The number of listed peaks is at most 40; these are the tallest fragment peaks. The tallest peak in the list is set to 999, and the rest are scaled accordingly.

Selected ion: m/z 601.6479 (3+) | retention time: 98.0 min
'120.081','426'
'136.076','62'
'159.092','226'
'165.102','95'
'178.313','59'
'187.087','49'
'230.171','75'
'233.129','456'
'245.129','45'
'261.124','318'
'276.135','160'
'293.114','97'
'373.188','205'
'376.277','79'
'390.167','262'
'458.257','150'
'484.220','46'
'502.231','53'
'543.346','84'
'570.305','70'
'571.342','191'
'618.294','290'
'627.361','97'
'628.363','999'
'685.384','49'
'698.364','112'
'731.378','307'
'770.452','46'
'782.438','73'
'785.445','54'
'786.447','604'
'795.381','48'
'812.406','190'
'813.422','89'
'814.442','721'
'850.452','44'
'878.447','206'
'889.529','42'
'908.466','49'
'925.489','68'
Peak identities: 570.305 [y(4)], 698.364 [y(6) +GA], 812.406 [y(7) +N], 925.489 [y(8) +L], 618.294 [b(4)], 731.378 [b(5) +L], 878.447 [b(6) +F], 795.381 [y(7)-NH3], 908.466 [y(8)-NH3], 850.452 [a(6)], 276.135 [int. GAF], 120.081 [imm. F], 230.171 [whole tag]
Candidate peptides: {"(tmt)-SEGDLFLNGAFFTR": "strong"}
Modified residues: a TMT 6/10/11-plex tag on the N-terminus; Chemical formula: C80[13C]4H124N19[15N]O24; Calculated mass: 1801.9202 Da; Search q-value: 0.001; Neutral mass: 1801.922 Da; Order not fixed by the main ion series: S1-D4, G9-A10, F11-R14

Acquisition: Species sampled: Arabidopsis thaliana. Experimental condition: strain: Col-4; material: seedlings; genotype: wild type; medium: half-strength Murashige and Skoog, 1% sucrose, agar; fraction: 5. Digestion was done with trypsin. Recorded with HCD fragmentation (instrument: Orbitrap Fusion Lumos).